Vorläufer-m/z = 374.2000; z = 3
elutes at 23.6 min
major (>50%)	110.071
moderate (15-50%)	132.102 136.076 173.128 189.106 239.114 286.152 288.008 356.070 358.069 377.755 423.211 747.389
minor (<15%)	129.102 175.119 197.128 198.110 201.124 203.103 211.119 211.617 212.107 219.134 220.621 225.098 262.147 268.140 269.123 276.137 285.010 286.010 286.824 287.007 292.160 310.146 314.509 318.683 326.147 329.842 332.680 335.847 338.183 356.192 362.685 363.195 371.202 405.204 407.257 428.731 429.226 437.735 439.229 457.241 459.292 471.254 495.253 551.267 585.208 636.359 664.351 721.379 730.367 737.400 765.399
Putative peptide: ERHQLTHSL
Est. probability: 0.99
Modified residues: none
Calculated mass: 1119.5785 Da
Matched intensity: 50%
Backbone bonds with an ion: 7 of 8
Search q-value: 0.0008
Protein: Zinc finger protein 770 (ZNF770, Q6IQ21)
Organism: Homo sapiens
Order not shown by the fragments: E1-R2
Fragment matches: 110.071 is Imm-H, 132.102 is y1, 201.124 is y2-H2O, 203.103 is b3-H2O 2+, 211.119 is int. TH-CO, 212.107 is b3 2+, 219.134 is y2, 225.098 is int. HS, 239.114 is int. TH, 268.140 is b2-H2O, 269.123 is b2-NH3, 276.137 is b4 2+, 286.152 is b2, 326.147 is int. THS, 332.680 is b5 2+, 338.183 is y3-H2O, 356.192 is y3, 405.204 is b3-H2O, 423.211 is b3, 439.229 is y4-H2O, 457.241 is y4, 495.253 is b8 2+, 551.267 is b4, 636.359 is a5, 664.351 is b5, 737.400 is a6, 747.389 is b6-H2O, 765.399 is b6

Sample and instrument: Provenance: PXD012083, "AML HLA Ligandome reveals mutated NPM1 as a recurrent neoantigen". The sample was taken from Homo sapiens. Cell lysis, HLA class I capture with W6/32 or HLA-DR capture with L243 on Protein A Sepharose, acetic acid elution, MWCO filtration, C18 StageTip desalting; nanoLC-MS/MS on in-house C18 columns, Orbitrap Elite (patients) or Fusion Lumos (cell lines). Sample conditions: clinical group: acute myeloid leukemia; extract: HLA-bound peptides (immunoprecipitation). No digest: the peptides were measured without adding a protease. MS/MS fragmentation: HCD.